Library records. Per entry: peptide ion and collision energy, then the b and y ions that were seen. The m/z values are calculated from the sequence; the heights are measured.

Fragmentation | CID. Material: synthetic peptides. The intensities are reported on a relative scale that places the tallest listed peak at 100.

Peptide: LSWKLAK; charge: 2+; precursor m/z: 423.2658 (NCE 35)
1) 147.113[14] "y1"
2) 201.123[29] "b2"
3) 218.150[6] "y2"
4) 314.694[6] "b5(2+)"
5) 323.208[25] "y5(2+)"
6) 331.234[16] "y3"
7) 350.213[3] "b6(2+)"
8) 366.724[52] "y6(2+)"
9) 387.203[4] "b3"
10) 459.329[18] "y4"
11) 515.298[5] "b4"
12) 628.382[10] "b5"
13) 645.408[100] "y5"
14) 699.419[24] "b6"
15) 732.440[51] "y6"

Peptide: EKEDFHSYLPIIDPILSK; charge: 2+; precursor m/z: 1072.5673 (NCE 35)
1) 347.229[5] "y3"
2) 387.187[2] "b3"
3) 460.313[2] "y4"
4) 498.310[3] "y9(2+)"
5) 502.214[6] "b4"
6) 554.852[4] "y10(2+)"
7) 557.366[100] "y5"
8) 575.264[2] "b9(2+)"
9) 636.384[3] "y11(2+)"
10) 649.283[4] "b5"
11) 672.393[15] "y6"
12) 679.900[4] "y12(2+)"
13) 680.333[5] "b11(2+)"
14) 736.875[1] "b12(2+)"
15) 748.430[5] "y13(2+)"
16) 785.477[12] "y7"
17) 786.342[11] "b6"
18) 794.388[5] "b13(2+)"
19) 821.964[6] "y14(2+)"
20) 842.914[3] "b14(2+)"
21) 873.374[8] "b7"
22) 879.477[5] "y15(2+)"
23) 898.561[5] "y8"
24) 943.999[6] "y16(2+)"
25) 955.999[16] "b16(2+)"
26) 995.614[79] "y9"
27) 999.515[13] "b17(2+)"
28) 1008.046[8] "y17(2+)"
29) 1036.437[24] "b8"
30) 1108.698[29] "y10"
31) 1149.521[39] "b9"
32) 1246.574[2] "b10"
33) 1271.761[15] "y11"
34) 1358.793[21] "y12"
35) 1359.658[21] "b11"
36) 1472.742[11] "b12"
37) 1495.852[13] "y13"
38) 1587.769[63] "b13"
39) 1642.920[13] "y14"
40) 1757.947[4] "y15"
41) 1797.906[1] "b15"
42) 1910.990[2] "b16"

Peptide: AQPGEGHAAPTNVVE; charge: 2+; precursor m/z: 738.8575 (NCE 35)
1) 247.129[4] "y2"
2) 483.220[2] "b5"
3) 566.263[14] "b12(2+)"
4) 615.797[70] "b13(2+)"
5) 639.310[100] "y13(2+)"
6) 658.341[36] "y6"
7) 665.331[92] "b14(2+)"
8) 677.300[2] "b7"
9) 729.378[3] "y7"
10) 748.337[3] "b8"
11) 800.415[2] "y8"
12) 819.374[44] "b9"
13) 994.495[4] "y10"
14) 1017.475[2] "b11"
15) 1131.518[5] "b12"
16) 1230.586[14] "b13"
17) 1277.612[21] "y13"

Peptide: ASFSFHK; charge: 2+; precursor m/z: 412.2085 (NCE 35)
1) 147.113[8] "y1"
2) 159.076[18] "b2"
3) 284.172[5] "y2"
4) 306.145[2] "b3"
5) 333.174[100] "y5(2+)"
6) 376.690[82] "y6(2+)"
7) 393.177[5] "b4"
8) 431.240[13] "y3"
9) 518.272[58] "y4"
10) 665.341[87] "y5"
11) 677.304[21] "b6"
12) 752.373[13] "y6"

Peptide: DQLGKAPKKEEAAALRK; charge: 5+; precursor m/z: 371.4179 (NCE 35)
1) 147.113[7] "y1"
2) 244.093[33] "b2"
3) 279.690[4] "y5(2+)"
4) 280.164[4] "b8(3+)"
5) 303.214[4] "y2"
6) 315.208[11] "y6(2+)"
7) 339.201[15] "y9(3+)"
8) 355.695[100] "b7(2+)"
9) 357.177[15] "b3"
10) 379.730[4] "y7(2+)"
11) 414.198[70] "b4"
12) 416.298[19] "y3"
13) 419.743[15] "b8(2+)"
14) 432.570[41] "b12(3+)"
15) 437.930[63] "y12(3+)"
16) 480.628[7] "y13(3+)"
17) 483.790[11] "b9(2+)"
18) 487.335[11] "y4"
19) 499.635[44] "y14(3+)"
20) 508.298[7] "y9(2+)"
21) 537.330[7] "y15(3+)"
22) 558.372[4] "y5"
23) 620.872[4] "y11(2+)"

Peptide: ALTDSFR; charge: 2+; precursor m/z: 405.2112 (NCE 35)
1) 185.128[27] "b2"
2) 286.176[8] "b3"
3) 313.151[8] "y5(2+)"
4) 524.246[12] "y4"
5) 625.294[100] "y5"

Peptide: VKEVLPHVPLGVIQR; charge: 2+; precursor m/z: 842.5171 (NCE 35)
1) 357.213[3] "b3"
2) 456.282[2] "b4"
3) 556.845[1] "b10(2+)"
4) 558.338[4] "y10(2+)"
5) 569.366[16] "b5"
6) 572.352[1] "y5"
7) 614.880[1] "y11(2+)"
8) 664.414[3] "y12(2+)"
9) 728.935[7] "y13(2+)"
10) 782.488[40] "y7"
11) 792.983[2] "y14(2+)"
12) 803.477[5] "b7"
13) 881.557[6] "y8"
14) 902.546[22] "b8"
15) 1018.616[4] "y9"
16) 1112.683[1] "b10"
17) 1115.668[100] "y10"
18) 1228.752[10] "y11"
19) 1327.821[2] "y12"
20) 1509.915[1] "b14"

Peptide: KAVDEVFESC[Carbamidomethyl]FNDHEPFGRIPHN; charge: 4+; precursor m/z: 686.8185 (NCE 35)
1) 270.120[2] "y2"
2) 272.142[1] "b5(2+)"
3) 280.821[2] "y7(3+)"
4) 299.208[4] "b3"
5) 313.172[1] "y8(3+)"
6) 347.193[2] "y6(2+)"
7) 356.186[1] "y9(3+)"
8) 367.172[8] "y3"
9) 395.211[2] "b7(2+)"
10) 401.872[8] "y10(3+)"
11) 414.235[10] "b4"
12) 420.727[1] "y7(2+)"
13) 440.214[3] "y11(3+)"
14) 459.732[3] "b8(2+)"
15) 469.254[31] "y8(2+)"
16) 478.229[5] "y12(3+)"
17) 480.257[2] "y4"
18) 503.248[5] "b9(2+)"
19) 527.252[11] "y13(3+)"
20) 533.775[4] "y9(2+)"
21) 543.277[14] "b5"
22) 560.244[2] "b14(3+)"
23) 580.595[11] "y14(3+)"
24) 583.263[3] "b10(2+)"
25) 602.305[19] "y10(2+)"
26) 603.258[13] "b15(3+)"
27) 609.606[35] "y15(3+)"
28) 635.609[3] "b16(3+)"
29) 636.358[7] "y5"
30) 642.346[50] "b6"
31) 652.620[16] "y16(3+)"
32) 656.798[7] "b11(2+)"
33) 659.818[20] "y11(2+)"
34) 693.379[5] "y6"
35) 701.643[19] "y17(3+)"
36) 703.639[1] "b18(3+)"
37) 713.819[2] "b12(2+)"
38) 716.839[24] "y12(2+)"
39) 734.666[11] "y18(3+)"
40) 755.672[10] "b19(3+)"
41) 771.332[14] "b13(2+)"
42) 777.680[18] "y19(3+)"
43) 789.414[24] "b7"
44) 790.374[64] "y13(2+)"
45) 793.367[15] "b20(3+)"
46) 816.022[9] "y20(3+)"
47) 825.718[25] "b21(3+)"
48) 839.862[7] "b14(2+)"
49) 840.448[8] "y7"
50) 849.045[34] "y21(3+)"
51) 870.389[39] "y14(2+)"
52) 871.404[100] "b22(3+)"
53) 872.724[76] "y22(3+)"
54) 904.383[34] "b15(2+)"
55) 913.905[86] "y15(2+)"
56) 918.457[21] "b8"
57) 937.500[19] "y8"
58) 952.910[2] "b16(2+)"
59) 978.426[39] "y16(2+)"
60) 1005.489[5] "b9"
61) 1026.444[2] "b17(2+)"
62) 1051.960[48] "y17(2+)"
63) 1066.543[4] "y9"
64) 1101.495[9] "y18(2+)"
65) 1133.005[2] "b19(2+)"
66) 1165.519[5] "b10"
67) 1166.016[4] "y19(2+)"
68) 1189.547[2] "b20(2+)"
69) 1203.602[4] "y10"
70) 1223.530[5] "y20(2+)"
71) 1312.588[1] "b11"
72) 1541.658[1] "b13"

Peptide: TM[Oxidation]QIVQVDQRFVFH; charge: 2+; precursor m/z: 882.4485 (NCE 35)
1) 303.145[36] "y2"
2) 377.149[18] "b3"
3) 490.233[18] "b4"
4) 589.301[9] "b5"
5) 705.383[18] "y5"
6) 717.360[18] "b6"
7) 758.407[27] "y12(2+)"
8) 804.914[18] "b13(2+)"
9) 816.428[27] "b7"
10) 833.442[100] "y6"
11) 931.455[27] "b8"
12) 948.469[55] "y7"
13) 1047.537[36] "y8"
14) 1175.596[64] "y9"
15) 1215.615[9] "b10"
16) 1274.664[45] "y10"
17) 1461.752[100] "b12"
18) 1608.820[73] "b13"

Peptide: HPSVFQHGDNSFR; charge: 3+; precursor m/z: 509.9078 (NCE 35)
1) 235.119[19] "b2"
2) 409.219[4] "y3"
3) 416.688[12] "y7(2+)"
4) 417.206[16] "b7(2+)"
5) 445.717[4] "b8(2+)"
6) 480.718[2] "y8(2+)"
7) 523.262[9] "y4"
8) 554.252[5] "y9(2+)"
9) 568.288[2] "b5"
10) 603.786[5] "y10(2+)"
11) 638.289[19] "y5"
12) 647.302[42] "y11(2+)"
13) 677.302[2] "b12(2+)"
14) 695.311[98] "y6"
15) 696.346[100] "b6"
16) 832.370[9] "y7"
17) 833.405[4] "b7"

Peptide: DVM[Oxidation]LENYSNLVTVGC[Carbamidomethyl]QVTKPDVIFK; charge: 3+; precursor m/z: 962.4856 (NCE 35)
1) 362.138[11] "b3"
2) 407.265[1] "y3"
3) 474.282[1] "y8(2+)"
4) 475.222[6] "b4"
5) 506.334[4] "y4"
6) 523.816[1] "y9(2+)"
7) 604.265[9] "b5"
8) 621.361[1] "y5"
9) 667.860[2] "y11(2+)"
10) 696.371[19] "y12(2+)"
11) 718.308[7] "b6"
12) 745.905[5] "y13(2+)"
13) 796.429[28] "y14(2+)"
14) 846.508[20] "y7"
15) 881.371[13] "b7"
16) 902.505[9] "y16(2+)"
17) 947.556[8] "y8"
18) 1003.043[57] "y18(2+)"
19) 1046.625[2] "y9"
20) 1082.446[2] "b9"
21) 1084.522[36] "b19(2+)"
22) 1133.048[4] "b20(2+)"
23) 1141.596[100] "y20(2+)"
24) 1190.562[4] "b21(2+)"
25) 1195.530[2] "b10"
26) 1206.117[74] "y21(2+)"
27) 1240.096[8] "b22(2+)"
28) 1262.659[63] "y22(2+)"
29) 1294.598[5] "b11"
30) 1296.638[2] "b23(2+)"
31) 1334.714[2] "y11"
32) 1336.177[4] "y23(2+)"
33) 1385.711[2] "y24(2+)"
34) 1391.735[3] "y12"
35) 1395.646[2] "b12"
36) 1494.714[2] "b13"

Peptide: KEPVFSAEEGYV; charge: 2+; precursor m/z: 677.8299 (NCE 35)
1) 258.145[4] "b2"
2) 281.150[5] "y2"
3) 338.171[3] "y3"
4) 344.687[1] "b6(2+)"
5) 454.266[23] "b4"
6) 467.214[5] "y4"
7) 537.759[6] "b10(2+)"
8) 596.256[19] "y5"
9) 601.334[32] "b5"
10) 619.290[100] "b11(2+)"
11) 667.293[5] "y6"
12) 688.366[6] "b6"
13) 754.325[14] "y7"
14) 759.404[10] "b7"
15) 888.446[13] "b8"
16) 901.394[22] "y8"
17) 1017.489[14] "b9"
18) 1074.510[19] "b10"
19) 1097.515[17] "y10"
20) 1237.573[10] "b11"

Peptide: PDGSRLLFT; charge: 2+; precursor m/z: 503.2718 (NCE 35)
1) 213.087[18] "b2"
2) 267.134[27] "y2"
3) 270.108[1] "b3"
4) 313.666[4] "b6(2+)"
5) 370.208[28] "b7(2+)"
6) 443.743[100] "b8(2+)"
7) 454.745[1] "y8(2+)"
8) 513.242[5] "b5"
9) 626.326[9] "b6"
10) 649.403[2] "y5"
11) 736.435[3] "y6"
12) 739.410[60] "b7"
13) 793.457[30] "y7"
14) 886.478[28] "b8"
15) 908.484[15] "y8"

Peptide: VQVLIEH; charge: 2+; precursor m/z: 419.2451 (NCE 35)
1) 156.077[3] "y1"
2) 228.134[51] "b2"
3) 285.119[3] "y2"
4) 327.203[18] "b3"
5) 369.711[6] "y6(2+)"
6) 398.203[9] "y3"
7) 440.287[4] "b4"
8) 511.287[31] "y4"
9) 553.371[2] "b5"
10) 610.356[100] "y5"
11) 738.414[3] "y6"